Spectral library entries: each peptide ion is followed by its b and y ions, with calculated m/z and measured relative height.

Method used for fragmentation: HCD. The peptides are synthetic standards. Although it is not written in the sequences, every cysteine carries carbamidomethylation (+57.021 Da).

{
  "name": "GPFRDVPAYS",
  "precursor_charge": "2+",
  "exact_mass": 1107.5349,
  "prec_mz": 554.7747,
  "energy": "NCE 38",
  "moz": [106.0499, 155.0815, 269.1132, 287.1426, 302.1499, 336.6768, 340.1503, 385.2032, 420.7218, 437.2031, 458.2510, 573.2780, 672.3464, 769.3992, 807.3995, 840.4363, 954.4680, 1003.4996],
  "I": [27, 7, 59, 2, 2, 6, 1, 19, 5, 8, 10, 58, 39, 5, 9, 100, 2, 4],
  "label": ["y1", "b2", "y2", "b5^2", "b3", "b6^2", "y3", "b7^2", "b8^2", "y4", "b4", "b5", "b6", "b7", "y7", "b8", "y8", "b9"]
}

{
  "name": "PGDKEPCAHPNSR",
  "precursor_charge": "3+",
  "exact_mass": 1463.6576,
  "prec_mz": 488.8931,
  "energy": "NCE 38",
  "moz": [155.0815, 175.1190, 270.1085, 305.6564, 376.1939, 398.2034, 469.7167, 473.2467, 527.2460, 598.2855, 610.3056, 681.3427, 684.3097, 841.3734, 938.4261, 1067.4688],
  "I": [4, 3, 9, 4, 3, 4, 29, 100, 2, 3, 22, 17, 3, 8, 57, 3],
  "label": ["b2", "y1", "b3", "y5^2", "y3", "b4", "y8^2", "y4", "b5", "y10^2", "y5", "y6", "y12^2", "y7", "y8", "y9"]
}

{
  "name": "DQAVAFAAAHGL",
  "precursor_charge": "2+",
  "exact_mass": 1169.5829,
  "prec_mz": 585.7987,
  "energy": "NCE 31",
  "moz": [132.1019, 244.0928, 315.1299, 326.1823, 397.2194, 468.2565, 485.2354, 539.2936, 686.3621, 757.3992, 856.4676, 927.5047, 1039.4956],
  "I": [11, 100, 96, 44, 14, 12, 4, 16, 27, 62, 26, 32, 1],
  "label": ["y1", "b2", "b3", "y3", "y4", "y5", "b5", "y6", "y7", "y8", "y9", "y10", "b11"]
}

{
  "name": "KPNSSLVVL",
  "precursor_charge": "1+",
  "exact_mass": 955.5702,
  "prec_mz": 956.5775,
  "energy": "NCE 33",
  "moz": [226.1550, 340.1979, 427.2299, 514.2620, 627.3461, 726.4145, 825.4828, 828.4825],
  "I": [10, 11, 11, 14, 51, 100, 50, 7],
  "label": ["b2", "b3", "b4", "b5", "b6", "b7", "b8", "y8"]
}

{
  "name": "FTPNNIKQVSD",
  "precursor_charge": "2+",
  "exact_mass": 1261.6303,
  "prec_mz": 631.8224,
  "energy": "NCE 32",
  "moz": [134.0448, 221.0768, 249.1234, 320.1452, 448.2038, 507.7644, 558.2882, 576.2988, 687.3461, 689.3828, 803.4258, 917.4687, 943.4996, 1014.5214, 1042.5680],
  "I": [7, 45, 27, 4, 4, 100, 6, 26, 2, 8, 12, 14, 4, 32, 3],
  "label": ["y1", "y2", "b2", "y3", "y4", "y9^2", "y10^2", "y5", "b6", "y6", "y7", "y8", "b8", "y9", "b9"]
}

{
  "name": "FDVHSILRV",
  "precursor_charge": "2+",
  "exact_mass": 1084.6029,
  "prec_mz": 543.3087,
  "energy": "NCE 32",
  "moz": [118.0863, 263.1026, 274.1874, 362.1711, 362.7269, 387.2714, 412.2610, 469.7745, 484.7693, 499.2299, 500.3555, 586.2620, 587.3875, 724.4464, 823.5148, 938.5418],
  "I": [3, 31, 4, 3, 85, 9, 30, 15, 5, 6, 17, 5, 100, 51, 12, 7],
  "label": ["y1", "b2", "y2", "b3", "y6^2", "y3", "y7^2", "y8^2", "b8^2", "b4", "y4", "b5", "y5", "y6", "y7", "y8"]
}

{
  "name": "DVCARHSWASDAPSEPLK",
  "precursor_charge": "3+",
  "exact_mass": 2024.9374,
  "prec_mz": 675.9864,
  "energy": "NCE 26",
  "moz": [147.1128, 215.1026, 335.6921, 357.2496, 370.1689, 413.6849, 506.7245, 542.2431, 585.7591, 643.2726, 644.3144, 678.7911, 739.3304, 741.4141, 790.8944, 826.3624, 835.3548, 856.4411, 906.4283, 940.4232, 943.4731, 1014.5102],
  "I": [31, 8, 10, 49, 8, 49, 66, 93, 29, 100, 9, 84, 26, 35, 12, 50, 55, 40, 92, 11, 96, 72],
  "label": ["y1", "b2", "y6^2", "y3", "b6^2", "b7^2", "b8^2", "b9^2", "b10^2", "b11^2", "y12^2", "b12^2", "b6", "y7", "y14^2", "b7", "b15^2", "y8", "y16^2", "b17^2", "y9", "y10"]
}

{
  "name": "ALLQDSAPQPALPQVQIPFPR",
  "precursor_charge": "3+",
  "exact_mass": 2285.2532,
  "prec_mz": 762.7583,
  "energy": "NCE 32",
  "moz": [175.1190, 185.1284, 258.6501, 272.1717, 298.2125, 419.2401, 426.2711, 516.2929, 541.3113, 597.8533, 628.3301, 629.3770, 681.8983, 699.3672, 757.4355, 796.4199, 856.5040, 924.4785, 984.5625, 1081.6152, 1092.5684, 1194.6993, 1205.6525, 1265.7365, 1362.7892],
  "I": [5, 11, 2, 5, 5, 2, 2, 40, 46, 4, 4, 12, 6, 18, 20, 4, 24, 19, 10, 100, 7, 8, 4, 2, 9],
  "label": ["y1", "b2", "y4^2", "y2", "b3", "y3", "b4", "y4", "y9^2", "y10^2", "b6", "y5", "y12^2", "b7", "y6", "b8", "y7", "b9", "y8", "y9", "b11", "y10", "b12", "y11", "y12"]
}

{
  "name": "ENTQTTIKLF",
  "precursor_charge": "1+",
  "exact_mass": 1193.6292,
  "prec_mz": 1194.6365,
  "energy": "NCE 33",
  "moz": [244.0928, 345.1405, 407.2653, 473.1991, 520.3494, 574.2467, 675.2944, 1029.5575],
  "I": [50, 61, 100, 35, 28, 50, 34, 68],
  "label": ["b2", "b3", "y3", "b4", "y4", "b5", "b6", "b9"]
}